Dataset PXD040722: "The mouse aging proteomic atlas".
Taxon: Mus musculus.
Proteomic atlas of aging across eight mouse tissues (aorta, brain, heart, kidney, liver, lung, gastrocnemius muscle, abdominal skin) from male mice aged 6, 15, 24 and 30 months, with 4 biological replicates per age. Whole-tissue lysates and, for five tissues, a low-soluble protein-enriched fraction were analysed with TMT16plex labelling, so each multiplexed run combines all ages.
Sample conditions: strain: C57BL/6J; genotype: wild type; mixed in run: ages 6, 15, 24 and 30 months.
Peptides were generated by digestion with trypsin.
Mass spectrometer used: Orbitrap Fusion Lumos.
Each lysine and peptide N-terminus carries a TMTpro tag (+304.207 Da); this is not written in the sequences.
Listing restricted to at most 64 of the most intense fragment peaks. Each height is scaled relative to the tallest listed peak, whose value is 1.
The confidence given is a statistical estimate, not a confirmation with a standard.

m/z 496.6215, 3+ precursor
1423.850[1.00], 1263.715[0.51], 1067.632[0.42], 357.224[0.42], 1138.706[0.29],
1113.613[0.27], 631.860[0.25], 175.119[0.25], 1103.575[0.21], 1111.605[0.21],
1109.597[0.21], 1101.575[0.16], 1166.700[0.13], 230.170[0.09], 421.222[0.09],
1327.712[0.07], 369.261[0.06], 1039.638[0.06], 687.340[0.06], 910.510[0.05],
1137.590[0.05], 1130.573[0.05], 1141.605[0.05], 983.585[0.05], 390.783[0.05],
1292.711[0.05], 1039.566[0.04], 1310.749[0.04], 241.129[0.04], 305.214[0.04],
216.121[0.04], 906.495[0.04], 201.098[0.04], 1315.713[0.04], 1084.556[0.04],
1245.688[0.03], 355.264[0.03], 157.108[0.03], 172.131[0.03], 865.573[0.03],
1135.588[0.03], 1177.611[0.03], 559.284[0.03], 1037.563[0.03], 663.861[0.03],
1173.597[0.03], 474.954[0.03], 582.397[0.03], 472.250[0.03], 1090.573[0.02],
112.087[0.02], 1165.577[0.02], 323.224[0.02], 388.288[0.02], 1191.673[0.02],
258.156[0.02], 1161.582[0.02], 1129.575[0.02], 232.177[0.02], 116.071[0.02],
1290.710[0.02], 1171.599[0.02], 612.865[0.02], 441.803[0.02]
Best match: KQSDVM[Oxidation]R, probability 0.95
Modified residues: oxidation on M6
Chemical formula: C50[13C]14H112N14[15N]4O19S
Monoisotopic mass: 1486.8423 Da
Error: +0.3 ppm
Explained intensity: 32%
Bond coverage: 5 of 6
Order not fixed by the main ion series: S3-D4
What each peak is:
1423.850[1.00] = ?, 1263.715[0.51] = ?, 1067.632[0.42] = b4, 357.224[0.42] = y3-CH4SO, 1138.706[0.29] = a5,
1113.613[0.27] = ?, 631.860[0.25] = ?, 175.119[0.25] = y1, 1103.575[0.21] = ?, 1111.605[0.21] = ?,
1109.597[0.21] = ?, 1101.575[0.16] = ?, 1166.700[0.13] = b5, 230.170[0.09] = ?, 421.222[0.09] = y3,
1327.712[0.07] = ?, 369.261[0.06] = b1++, 1039.638[0.06] = a4, 687.340[0.06] = y6-CH4SO, 910.510[0.05] = ?,
1137.590[0.05] = ?, 1130.573[0.05] = ?, 1141.605[0.05] = ?, 983.585[0.05] = ?, 390.783[0.05] = ?,
1292.711[0.05] = ?, 1039.566[0.04] = ?, 1310.749[0.04] = ?, 241.129[0.04] = ?, 305.214[0.04] = intact tag,
216.121[0.04] = ?, 906.495[0.04] = ?, 201.098[0.04] = ?, 1315.713[0.04] = ?, 1084.556[0.04] = ?,
1245.688[0.03] = ?, 355.264[0.03] = ?, 157.108[0.03] = y1-H2O, 172.131[0.03] = ?, 865.573[0.03] = b2,
1135.588[0.03] = ?, 1177.611[0.03] = ?, 559.284[0.03] = y5-CH4SO, 1037.563[0.03] = ?, 663.861[0.03] = ?,
1173.597[0.03] = ?, 474.954[0.03] = ?, 582.397[0.03] = ?, 472.250[0.03] = y4-CH4SO, 1090.573[0.02] = ?,
112.087[0.02] = R-NH3 immonium, 1165.577[0.02] = ?, 323.224[0.02] = ?, 388.288[0.02] = ?, 1191.673[0.02] = ?,
258.156[0.02] = y2-CH4SO, 1161.582[0.02] = ?, 1129.575[0.02] = ?, 232.177[0.02] = ?, 116.071[0.02] = ?,
1290.710[0.02] = ?, 1171.599[0.02] = ?, 612.865[0.02] = ?, 441.803[0.02] = ?